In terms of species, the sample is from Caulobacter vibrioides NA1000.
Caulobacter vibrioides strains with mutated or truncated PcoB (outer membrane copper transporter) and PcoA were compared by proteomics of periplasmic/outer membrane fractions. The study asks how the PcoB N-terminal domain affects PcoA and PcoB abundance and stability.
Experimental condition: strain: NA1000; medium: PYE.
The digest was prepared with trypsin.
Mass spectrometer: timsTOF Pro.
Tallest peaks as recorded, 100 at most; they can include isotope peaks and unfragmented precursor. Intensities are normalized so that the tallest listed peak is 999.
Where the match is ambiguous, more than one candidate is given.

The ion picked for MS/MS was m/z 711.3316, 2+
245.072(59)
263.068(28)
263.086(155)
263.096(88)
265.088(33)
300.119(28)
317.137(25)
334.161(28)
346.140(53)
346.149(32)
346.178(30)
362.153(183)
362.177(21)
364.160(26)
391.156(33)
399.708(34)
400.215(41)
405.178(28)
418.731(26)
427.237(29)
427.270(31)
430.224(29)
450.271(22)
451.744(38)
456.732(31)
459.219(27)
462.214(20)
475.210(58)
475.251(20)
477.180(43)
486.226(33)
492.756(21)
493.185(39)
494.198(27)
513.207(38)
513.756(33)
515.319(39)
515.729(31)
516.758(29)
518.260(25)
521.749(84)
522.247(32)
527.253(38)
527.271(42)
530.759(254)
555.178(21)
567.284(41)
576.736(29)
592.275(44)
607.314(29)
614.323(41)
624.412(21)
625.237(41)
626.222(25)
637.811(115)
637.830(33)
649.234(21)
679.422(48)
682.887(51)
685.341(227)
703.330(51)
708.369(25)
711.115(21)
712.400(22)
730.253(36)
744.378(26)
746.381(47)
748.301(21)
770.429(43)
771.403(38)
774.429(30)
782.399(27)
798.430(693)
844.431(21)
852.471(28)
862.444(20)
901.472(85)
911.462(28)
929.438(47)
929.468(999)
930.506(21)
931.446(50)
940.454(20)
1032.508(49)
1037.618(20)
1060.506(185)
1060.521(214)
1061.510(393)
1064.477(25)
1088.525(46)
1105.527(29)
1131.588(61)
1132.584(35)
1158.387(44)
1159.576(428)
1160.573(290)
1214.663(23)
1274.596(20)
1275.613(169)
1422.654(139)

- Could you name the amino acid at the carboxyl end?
  Glutamate [E].

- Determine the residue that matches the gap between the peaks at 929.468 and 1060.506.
  Peak-to-peak difference 131.038; matches methionine (M), residue mass 131.040.

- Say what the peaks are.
  263.09 y2 +DE, 362.15 y3 +V, 493.19 y4 +M, 1105.53 y10, 317.14 b2 +C[Carbamidomethyl]R, 527.27 b4 +PI, 685.34 b6 +GT, 798.43 b7 +L, 929.47 b8 +M, 1060.51 b9 +M, 530.76 b9(2+), 1159.58 b10 +V, 1274.60 b11 +D, 637.81 b11(2+), 245.07 y2-H2O, 911.46 b8-H2O, 456.73 b8-NH3(2+), 521.75 b9-H2O(2+), 770.43 a7, 901.47 a8, 1032.51 a9, 346.14 int MVD, 346.18 int TLM, 477.18 int MMVD, 522.25 b9-H2O(2+) 13C, 1160.57 b10 13C

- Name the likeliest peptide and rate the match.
  C[Carbamidomethyl]RPIGTLMMVDE (confidence 0.99)

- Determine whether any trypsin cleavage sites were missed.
  No.

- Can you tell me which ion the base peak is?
  The ion b8 accounts for m/z 929.468: the first 8 residues (CRPIGTLM), charge 1+.

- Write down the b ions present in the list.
  b2, b4, b6, b7, b8, b9, b10 and b11.

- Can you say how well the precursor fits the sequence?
  Against the calculated m/z of 711.3329, the error is -1.8 ppm.